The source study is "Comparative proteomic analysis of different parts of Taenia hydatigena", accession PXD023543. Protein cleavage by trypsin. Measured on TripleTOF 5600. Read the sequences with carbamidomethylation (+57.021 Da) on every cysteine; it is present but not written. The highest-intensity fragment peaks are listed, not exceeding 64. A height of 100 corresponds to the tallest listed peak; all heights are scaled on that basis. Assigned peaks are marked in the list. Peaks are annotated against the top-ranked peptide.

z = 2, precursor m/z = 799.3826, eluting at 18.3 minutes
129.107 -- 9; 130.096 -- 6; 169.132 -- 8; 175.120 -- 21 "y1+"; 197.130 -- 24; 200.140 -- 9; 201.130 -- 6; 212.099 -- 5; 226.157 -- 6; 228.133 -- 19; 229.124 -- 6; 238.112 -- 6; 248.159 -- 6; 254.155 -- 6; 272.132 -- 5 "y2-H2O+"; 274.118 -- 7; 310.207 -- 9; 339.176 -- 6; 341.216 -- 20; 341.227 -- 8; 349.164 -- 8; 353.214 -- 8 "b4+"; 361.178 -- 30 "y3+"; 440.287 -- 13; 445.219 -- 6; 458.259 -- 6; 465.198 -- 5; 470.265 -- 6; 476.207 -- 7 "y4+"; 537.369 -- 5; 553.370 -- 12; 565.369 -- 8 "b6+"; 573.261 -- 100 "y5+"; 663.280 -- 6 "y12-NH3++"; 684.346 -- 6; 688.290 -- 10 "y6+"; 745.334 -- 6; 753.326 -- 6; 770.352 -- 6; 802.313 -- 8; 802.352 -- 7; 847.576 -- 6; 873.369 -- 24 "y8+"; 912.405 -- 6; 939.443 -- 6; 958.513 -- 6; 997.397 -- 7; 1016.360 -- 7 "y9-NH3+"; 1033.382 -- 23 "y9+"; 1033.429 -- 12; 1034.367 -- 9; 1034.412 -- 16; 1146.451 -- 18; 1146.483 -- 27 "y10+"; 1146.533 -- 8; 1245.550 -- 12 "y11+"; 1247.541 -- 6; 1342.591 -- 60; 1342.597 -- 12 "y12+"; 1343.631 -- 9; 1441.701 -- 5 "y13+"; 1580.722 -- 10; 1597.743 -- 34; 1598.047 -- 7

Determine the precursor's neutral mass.
Mass (neutral) 1596.751 Da, computed as (m/z − 1.00728) × 2.

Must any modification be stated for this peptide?
No, there is none to report.

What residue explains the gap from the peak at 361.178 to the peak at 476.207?
The separation is 115.029, consistent with aspartate (D) at residue mass 115.027.

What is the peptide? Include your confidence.
VGVPVICANDPDADR
Assignment confidence: near certain, 99%
Also possible: none

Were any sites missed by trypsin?
None.